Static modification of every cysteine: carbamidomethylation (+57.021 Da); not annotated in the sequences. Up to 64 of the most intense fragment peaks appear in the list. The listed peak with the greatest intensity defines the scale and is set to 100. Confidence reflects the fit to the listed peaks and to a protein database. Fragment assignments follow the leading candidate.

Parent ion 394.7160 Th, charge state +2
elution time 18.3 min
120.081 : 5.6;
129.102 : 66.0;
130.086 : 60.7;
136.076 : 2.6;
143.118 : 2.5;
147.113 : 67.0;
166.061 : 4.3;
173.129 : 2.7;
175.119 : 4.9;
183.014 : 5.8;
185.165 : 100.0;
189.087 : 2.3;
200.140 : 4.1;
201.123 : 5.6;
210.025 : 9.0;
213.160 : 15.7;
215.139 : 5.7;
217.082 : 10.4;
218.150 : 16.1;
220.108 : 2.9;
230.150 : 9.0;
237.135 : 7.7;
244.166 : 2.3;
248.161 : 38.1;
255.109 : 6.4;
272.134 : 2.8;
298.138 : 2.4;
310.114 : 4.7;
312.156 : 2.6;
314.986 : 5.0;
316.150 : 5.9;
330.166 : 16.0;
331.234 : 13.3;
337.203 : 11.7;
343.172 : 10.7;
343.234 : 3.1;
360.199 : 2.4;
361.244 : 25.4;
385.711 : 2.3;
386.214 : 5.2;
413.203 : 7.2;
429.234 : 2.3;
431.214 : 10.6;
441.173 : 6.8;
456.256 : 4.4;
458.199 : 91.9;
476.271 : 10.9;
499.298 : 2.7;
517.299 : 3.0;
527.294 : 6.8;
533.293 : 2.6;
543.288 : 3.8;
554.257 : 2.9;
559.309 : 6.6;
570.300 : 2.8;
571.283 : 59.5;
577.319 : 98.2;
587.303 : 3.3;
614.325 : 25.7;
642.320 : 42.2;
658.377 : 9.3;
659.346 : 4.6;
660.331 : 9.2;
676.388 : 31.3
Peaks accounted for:
mz,ion
458.199,b4
147.113,y1
129.102,y1-H2O
130.086,y1-NH3
571.283,b5
642.320,b6
614.325,a6
218.150,y2
331.234,y3
337.203,y6++
343.172,b3
441.173,b4-NH3
255.109,b2-NH3
201.123,y2-NH3
456.256,int(RADL)
200.140,y2-H2O
543.288,a5
517.299,y5
554.257,b5-NH3
272.134,b2
385.711,precursor-H2O++
429.234,y4-NH3
Sequence: DRADLAK [0.99]
Error: -1.7 ppm
Matched intensity: 50%
Backbone bonds with an ion: 6 of 6
Specificity: one end was not made by the enzyme
Residues whose order the peaks leave open: none

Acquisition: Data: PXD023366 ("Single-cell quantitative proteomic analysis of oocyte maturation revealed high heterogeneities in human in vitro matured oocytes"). The biological source of the sample is Homo sapiens. The enzyme used for digestion was trypsin. Peptides were fragmented with HCD and the spectra were recorded on Q Exactive HF.